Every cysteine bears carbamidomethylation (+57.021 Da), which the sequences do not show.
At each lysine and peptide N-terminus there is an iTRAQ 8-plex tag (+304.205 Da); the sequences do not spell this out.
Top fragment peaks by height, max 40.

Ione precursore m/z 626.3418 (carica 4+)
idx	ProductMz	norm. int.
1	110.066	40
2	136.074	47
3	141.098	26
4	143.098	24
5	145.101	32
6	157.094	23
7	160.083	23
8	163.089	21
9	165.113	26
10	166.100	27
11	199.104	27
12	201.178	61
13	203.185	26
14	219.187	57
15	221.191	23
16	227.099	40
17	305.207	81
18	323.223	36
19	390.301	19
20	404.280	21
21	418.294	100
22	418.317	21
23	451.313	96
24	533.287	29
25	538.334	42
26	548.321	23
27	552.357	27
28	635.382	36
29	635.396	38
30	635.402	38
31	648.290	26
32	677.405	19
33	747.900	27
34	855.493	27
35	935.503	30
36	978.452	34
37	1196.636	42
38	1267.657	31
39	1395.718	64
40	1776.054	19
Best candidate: IPFHHEMAQVPEFPSK (high)
Molecular formula: C102[13C]14H176N28[15N]2O29S
Intensity explained: 33%
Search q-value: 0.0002
Observed mass: 2501.338 Da
Order not shown by the fragments: P2-E6, P11-F13, P14-S15
What each peak is: 390.301: a1; 418.294: b1; 451.313: y1; 533.287: b6++; 635.402: y3; 648.290: int. PFHHE; 747.900: b10++; 1196.636: b7; 1267.657: b8; 1395.718: b9

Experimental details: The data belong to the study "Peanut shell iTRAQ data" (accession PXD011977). Sample origin: Arachis hypogaea. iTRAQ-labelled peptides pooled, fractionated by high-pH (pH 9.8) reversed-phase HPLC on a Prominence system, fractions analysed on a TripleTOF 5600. The sample: run type: fraction series; material: shell; extract: high-pH reversed-phase peptide fraction; itraq channels: mixed treatment conditions. Protease: trypsin. Instrument = TripleTOF 5600.